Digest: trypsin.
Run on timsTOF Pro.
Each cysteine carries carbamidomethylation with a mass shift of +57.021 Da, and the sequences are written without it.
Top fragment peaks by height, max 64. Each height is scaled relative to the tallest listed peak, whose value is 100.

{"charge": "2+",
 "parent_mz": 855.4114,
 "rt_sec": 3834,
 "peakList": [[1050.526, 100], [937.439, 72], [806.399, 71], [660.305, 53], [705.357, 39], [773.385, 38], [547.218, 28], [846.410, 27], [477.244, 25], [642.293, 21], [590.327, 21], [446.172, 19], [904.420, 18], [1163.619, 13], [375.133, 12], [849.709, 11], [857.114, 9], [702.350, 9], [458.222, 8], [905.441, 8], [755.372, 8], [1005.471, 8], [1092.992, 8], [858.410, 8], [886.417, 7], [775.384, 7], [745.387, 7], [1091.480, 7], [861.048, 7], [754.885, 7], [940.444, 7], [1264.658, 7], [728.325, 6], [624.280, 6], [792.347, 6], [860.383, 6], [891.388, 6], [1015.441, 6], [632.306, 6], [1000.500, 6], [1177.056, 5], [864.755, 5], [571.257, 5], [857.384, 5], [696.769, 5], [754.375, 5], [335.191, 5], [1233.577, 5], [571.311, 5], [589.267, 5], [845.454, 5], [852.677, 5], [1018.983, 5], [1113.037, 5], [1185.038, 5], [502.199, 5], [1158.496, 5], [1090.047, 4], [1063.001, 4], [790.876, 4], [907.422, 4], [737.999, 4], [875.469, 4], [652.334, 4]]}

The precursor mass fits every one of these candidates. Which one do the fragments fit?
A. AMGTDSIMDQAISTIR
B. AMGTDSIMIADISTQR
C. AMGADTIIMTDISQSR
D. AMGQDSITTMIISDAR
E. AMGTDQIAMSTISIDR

C, i.e. AMGADTIIMTDISQSR.

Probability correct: 99%
Labelled peaks:
int. MGAD	375.133
b5	446.172
y4	477.244
b6	547.218
y5	590.327
a7	632.306
b7-H2O	642.293
b7	660.305
y6	705.357
a8	745.387
y14 2+	754.375
b8-H2O	755.372
b8	773.385
y7	806.399
p-H2O 2+	846.410
b9-H2O	886.417
b9	904.420
y8	937.439
b10	1005.471
y9	1050.526
y10	1163.619
b12	1233.577
y11	1264.658